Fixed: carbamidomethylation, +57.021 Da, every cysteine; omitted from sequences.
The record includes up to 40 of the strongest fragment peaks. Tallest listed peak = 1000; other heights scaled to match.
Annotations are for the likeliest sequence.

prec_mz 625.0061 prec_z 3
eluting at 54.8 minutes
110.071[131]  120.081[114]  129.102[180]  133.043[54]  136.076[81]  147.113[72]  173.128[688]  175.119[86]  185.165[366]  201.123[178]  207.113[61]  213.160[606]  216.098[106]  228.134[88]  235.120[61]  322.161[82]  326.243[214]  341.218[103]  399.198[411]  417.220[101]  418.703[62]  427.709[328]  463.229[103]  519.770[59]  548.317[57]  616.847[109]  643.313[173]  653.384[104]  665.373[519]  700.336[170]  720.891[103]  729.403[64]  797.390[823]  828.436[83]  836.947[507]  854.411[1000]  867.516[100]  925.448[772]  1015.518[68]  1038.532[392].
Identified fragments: imm H at 110.071, a2 at 173.128, y1 at 175.119, b2 at 201.123, internal PHLD at 463.229, y10 2+ at 548.317, y11 2+ at 616.847, y6 at 653.384, y12 2+ at 665.373, y13-NH3 2+ at 720.891, y13 2+ at 729.403, y15-NH3 2+ at 828.436, y15 2+ at 836.947, y8 at 867.516
Leading candidate: TVSQQPHLDLTPAGRPR
Probability correct: 0.99
Calculated monoisotopic mass: 1871.9966 Da; Bonds covered: 8 of 16; Precursor neutral mass: 1871.996 Da
Further peaks fit a co-eluting peptide: VLLAGPGPEGGGAR [z=2] - b2 at 213.160, b3 at 326.243, y5 at 417.220, y7 at 643.313, y8 at 700.336, y9 at 797.390, y10 at 854.411, y11 at 925.448, y12 at 1038.532

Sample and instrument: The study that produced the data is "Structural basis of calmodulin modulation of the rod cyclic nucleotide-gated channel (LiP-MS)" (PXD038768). This one is from Bos taurus. Recorded for this sample: material: rod outer segment membranes. The digesting enzyme was trypsin. Precursors were fragmented using HCD; instrument: Orbitrap Exploris 480.